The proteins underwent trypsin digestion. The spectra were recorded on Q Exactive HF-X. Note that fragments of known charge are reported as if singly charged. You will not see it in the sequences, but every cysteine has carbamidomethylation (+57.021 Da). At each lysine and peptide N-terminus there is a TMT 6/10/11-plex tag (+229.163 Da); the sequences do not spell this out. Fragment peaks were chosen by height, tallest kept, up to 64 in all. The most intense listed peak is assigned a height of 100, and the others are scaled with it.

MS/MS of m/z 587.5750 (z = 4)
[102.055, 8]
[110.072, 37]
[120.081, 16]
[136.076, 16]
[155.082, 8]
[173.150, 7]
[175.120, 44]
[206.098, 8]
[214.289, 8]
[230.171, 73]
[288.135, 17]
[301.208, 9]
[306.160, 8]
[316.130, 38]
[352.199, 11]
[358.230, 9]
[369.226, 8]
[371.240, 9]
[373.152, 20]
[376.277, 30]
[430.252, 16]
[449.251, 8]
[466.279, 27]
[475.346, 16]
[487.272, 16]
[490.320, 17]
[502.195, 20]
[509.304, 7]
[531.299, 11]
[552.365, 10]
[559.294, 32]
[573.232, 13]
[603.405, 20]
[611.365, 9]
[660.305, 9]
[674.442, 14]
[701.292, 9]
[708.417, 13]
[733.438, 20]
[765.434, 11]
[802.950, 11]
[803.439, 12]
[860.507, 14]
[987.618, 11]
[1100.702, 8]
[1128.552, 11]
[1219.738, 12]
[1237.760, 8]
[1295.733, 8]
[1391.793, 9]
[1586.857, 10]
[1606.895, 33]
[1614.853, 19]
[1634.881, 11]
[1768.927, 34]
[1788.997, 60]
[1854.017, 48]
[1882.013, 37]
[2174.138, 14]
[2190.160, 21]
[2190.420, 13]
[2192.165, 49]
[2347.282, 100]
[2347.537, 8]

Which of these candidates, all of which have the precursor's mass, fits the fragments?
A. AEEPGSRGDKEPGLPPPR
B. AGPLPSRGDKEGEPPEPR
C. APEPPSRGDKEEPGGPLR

A
Matching the b and y ions to the spectrum gives 14 for A, 3 for B and 2 for C.

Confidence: 99%
Fragment assignments: immonium E 102.055 | y1+ 175.120 | whole tag 230.171 | b1+ 301.208 | y3-NH3+ 352.199 | y3+ 369.226 | b2+ 430.252 | y4-NH3+ 449.251 | y4+ 466.279 | a3+ 531.299 | b3+ 559.294 | y7+ 733.438 | b9+ 1128.552 | y9+ 1219.738 | y11+ 1391.793 | a11+ 1586.857 | b11+ 1614.853 | b13+ 1768.927 | y15+ 1788.997 | a14+ 1854.017 | b14+ 1882.013 | p+ 2347.282